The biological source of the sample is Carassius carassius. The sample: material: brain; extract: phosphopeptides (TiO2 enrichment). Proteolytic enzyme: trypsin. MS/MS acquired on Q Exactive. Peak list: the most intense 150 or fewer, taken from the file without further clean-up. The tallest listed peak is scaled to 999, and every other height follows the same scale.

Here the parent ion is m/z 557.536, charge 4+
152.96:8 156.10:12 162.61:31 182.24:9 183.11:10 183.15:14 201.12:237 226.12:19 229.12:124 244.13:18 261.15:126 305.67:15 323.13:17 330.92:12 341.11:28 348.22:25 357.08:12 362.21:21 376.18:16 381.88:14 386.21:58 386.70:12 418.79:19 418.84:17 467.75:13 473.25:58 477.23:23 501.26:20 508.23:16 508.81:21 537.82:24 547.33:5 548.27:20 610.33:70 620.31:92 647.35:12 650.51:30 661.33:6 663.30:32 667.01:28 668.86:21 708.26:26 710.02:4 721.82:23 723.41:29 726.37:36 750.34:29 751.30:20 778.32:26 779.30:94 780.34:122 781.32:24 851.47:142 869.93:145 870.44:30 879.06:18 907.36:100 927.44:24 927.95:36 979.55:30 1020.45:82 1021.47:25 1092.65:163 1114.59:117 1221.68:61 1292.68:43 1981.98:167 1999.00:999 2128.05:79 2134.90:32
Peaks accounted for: 261.15 (y2), 376.18 (y3), 477.23 (y4), 548.27 (y5), 663.30 (y6), 778.32 (y7), 907.36 (y8), 1020.45 (y9), 1999.00 (y17), 667.01 (y17(3+)), 2128.05 (y18), 710.02 (y18(3+)), 229.12 (b2), 244.13 (y2-17), 1981.98 (y17-17), 201.12 (a2), 610.33 (int. PLRNE), 723.41 (int. PLRNEL)
Suggested sequence: VEPLRNELQKLEDDATDNK
Reliability: 0.99
Close rivals: none close
Modifications: none; Chemical formula: C93H155N27O36; Monoisotopic mass: 2226.1128 Da; Protein match: Cytoplasmic dynein 1 heavy chain 1 (LOC113098458, A0A6P6PDZ4); Location: 3408-3426; Observed mass: 2226.115 Da; Residues the ladder does not order: P3-K10, N18-K19